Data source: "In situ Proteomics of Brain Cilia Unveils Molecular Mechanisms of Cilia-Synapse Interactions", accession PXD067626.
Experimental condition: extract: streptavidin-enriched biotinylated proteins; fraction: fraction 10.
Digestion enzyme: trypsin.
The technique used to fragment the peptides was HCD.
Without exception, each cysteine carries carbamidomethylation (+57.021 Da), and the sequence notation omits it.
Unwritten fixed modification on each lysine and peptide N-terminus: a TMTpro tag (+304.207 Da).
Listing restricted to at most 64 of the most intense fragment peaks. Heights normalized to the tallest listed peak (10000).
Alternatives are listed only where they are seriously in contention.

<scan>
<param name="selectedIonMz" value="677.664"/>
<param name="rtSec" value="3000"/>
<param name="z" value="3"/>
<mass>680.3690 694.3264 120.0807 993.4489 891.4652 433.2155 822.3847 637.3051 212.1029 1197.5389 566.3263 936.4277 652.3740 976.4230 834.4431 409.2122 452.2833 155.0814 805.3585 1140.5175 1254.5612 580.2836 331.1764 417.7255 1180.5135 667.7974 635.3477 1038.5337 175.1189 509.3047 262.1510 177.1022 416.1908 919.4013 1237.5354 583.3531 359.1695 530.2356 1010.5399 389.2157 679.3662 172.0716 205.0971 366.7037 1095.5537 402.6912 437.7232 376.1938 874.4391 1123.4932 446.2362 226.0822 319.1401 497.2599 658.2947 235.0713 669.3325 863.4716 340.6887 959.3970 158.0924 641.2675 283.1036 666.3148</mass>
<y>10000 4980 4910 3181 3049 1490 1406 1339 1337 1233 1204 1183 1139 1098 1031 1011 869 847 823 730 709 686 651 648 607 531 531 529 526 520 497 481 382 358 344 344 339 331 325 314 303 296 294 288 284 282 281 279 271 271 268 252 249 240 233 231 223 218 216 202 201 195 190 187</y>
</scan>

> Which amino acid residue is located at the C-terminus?
Arginine, written R.

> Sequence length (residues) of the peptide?
It has 18 residues.

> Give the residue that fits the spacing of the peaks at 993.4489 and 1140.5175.
The step is 147.0686; phenylalanine (F) has residue mass 147.0684 and matches it.

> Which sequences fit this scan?
FGGNPGGFGNQGGFGNSR
Estimated confidence: 99%
Close rivals: none

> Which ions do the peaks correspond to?
b_4 680.37, y_7 694.33, imm. F 120.08, y_10 993.45, b_7 891.47, y_4 433.22, y_8 822.38, y_6 637.31, internal-NP 212.10, y_12 1197.54, b_3 566.33, y_9 936.43, a_4 652.37, y_10-17 976.42, b_6 834.44, b_1 452.28, internal-PG 155.08, y_8-17 805.36, y_11 1140.52, y_13 1254.56, y_5 580.28, y_12-17 1180.51, y_14-17(2+) 667.80, b_8 1038.53, y_1 175.12, b_2 509.30, y_2 262.15, internal-GF-28 177.10, y_4-17 416.19, y_9-17 919.40, y_13-17 1237.54, y_3-17 359.17, internal-PGGFGN 530.24, a_8 1010.54, internal-GN 172.07, internal-GF 205.10, b_9 1095.55, y_8-18(2+) 402.69, y_3 376.19, b_7-17 874.44, y_11-17 1123.49, internal-FGN 319.14, a_7 863.47, y_1-17 158.09

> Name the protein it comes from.
TAR DNA-binding protein 43 (Tardbp, Q921F2), residues 276 to 293.

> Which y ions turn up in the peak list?
y1, y2, y3, y4, y5, y6, y7, y8, y9, y10, y11, y12 and y13.

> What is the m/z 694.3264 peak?
m/z 694.3264 corresponds to y_7, i.e. the last 7 residues (GGFGNSR), charge 1+.

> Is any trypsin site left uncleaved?
No missed sites.